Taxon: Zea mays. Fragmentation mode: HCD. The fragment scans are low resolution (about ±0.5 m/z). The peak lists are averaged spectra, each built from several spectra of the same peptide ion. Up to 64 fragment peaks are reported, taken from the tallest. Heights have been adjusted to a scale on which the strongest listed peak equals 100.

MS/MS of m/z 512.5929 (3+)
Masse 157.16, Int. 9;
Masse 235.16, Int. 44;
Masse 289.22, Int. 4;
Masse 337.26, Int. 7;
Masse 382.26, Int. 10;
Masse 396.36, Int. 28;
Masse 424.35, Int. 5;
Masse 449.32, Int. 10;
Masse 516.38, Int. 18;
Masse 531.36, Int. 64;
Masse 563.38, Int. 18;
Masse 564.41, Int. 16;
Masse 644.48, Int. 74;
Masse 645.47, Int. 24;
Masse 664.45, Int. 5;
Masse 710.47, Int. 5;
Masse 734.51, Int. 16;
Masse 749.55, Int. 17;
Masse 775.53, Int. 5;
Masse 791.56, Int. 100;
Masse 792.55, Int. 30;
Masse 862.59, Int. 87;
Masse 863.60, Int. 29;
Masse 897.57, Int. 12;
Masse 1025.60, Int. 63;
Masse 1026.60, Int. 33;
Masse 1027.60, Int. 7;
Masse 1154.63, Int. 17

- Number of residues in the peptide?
  Length: 12 residues.

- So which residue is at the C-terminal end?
  K (lysine).

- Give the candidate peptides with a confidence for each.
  {"YAFEYAFLNNRK": "99%"}

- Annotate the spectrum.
  m/z 235.16: b2
m/z 382.26: b3
m/z 396.36: y6^2
m/z 531.36: y4
m/z 644.48: y5
m/z 645.47: y5 M+1
m/z 791.56: y6
m/z 792.55: y6 M+1
m/z 862.59: y7
m/z 863.60: y7 M+1
m/z 1025.60: y8
m/z 1026.60: y8 M+1
m/z 1154.63: y9

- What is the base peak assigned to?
  mz=791.56; ion=y6; description=the last 6 residues (FLNNRK), charge 1+

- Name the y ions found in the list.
  y4, y5, y6, y7, y8 and y9.